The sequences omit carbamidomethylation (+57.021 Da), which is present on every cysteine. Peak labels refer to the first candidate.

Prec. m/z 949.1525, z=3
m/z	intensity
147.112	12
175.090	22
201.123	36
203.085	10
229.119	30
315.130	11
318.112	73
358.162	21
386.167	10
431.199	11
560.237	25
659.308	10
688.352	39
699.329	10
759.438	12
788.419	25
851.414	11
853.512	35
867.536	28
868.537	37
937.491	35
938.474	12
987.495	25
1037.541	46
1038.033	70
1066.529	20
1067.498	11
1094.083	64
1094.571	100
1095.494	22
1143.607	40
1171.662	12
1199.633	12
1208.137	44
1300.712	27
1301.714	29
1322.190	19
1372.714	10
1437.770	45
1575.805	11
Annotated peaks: a2 at 175.090; int. DI-CO at 201.123; b2 at 203.085; int. DI at 229.119; b3 at 318.112; int. DIE at 358.162; b4 at 431.199; b5 at 560.237; b6 at 659.308; y7 at 759.438; y17++ at 937.491; y19++ at 1037.541; y20++ at 1094.083; y21++ at 1143.607; y11 at 1171.662; y22-NH3++ at 1199.633; y22++ at 1208.137; y12 at 1300.712; y12 M+1 at 1301.714; y24++ at 1322.190; y13 at 1437.770
What it could be: {"AMDIEVIAEGIEHHEEALVLETLGAR": "good"}
Calculated mass: 2844.4328 Da | Matched intensity: 56% | Backbone bonds with an ion: 11 of 25 | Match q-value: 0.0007 | Protein: Signal transduction protein (B9G79_09230, A0A1Z3N8D7) | Residues: 355-380 | Taxon: Bdellovibrio bacteriovorus | Neutral mass: 2844.436 Da | Order not shown by the fragments: A1-M2, A8-E9, G10-H13, E16-V19, L20-R26

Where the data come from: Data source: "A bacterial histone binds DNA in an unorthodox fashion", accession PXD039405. The sample: organism: Bdellovibrio bacteriovorus; material: cells; extract: whole cell extract; method: Q Exactive, HCD, 120 min gradient. Protease: trypsin. Fragmentation type: HCD.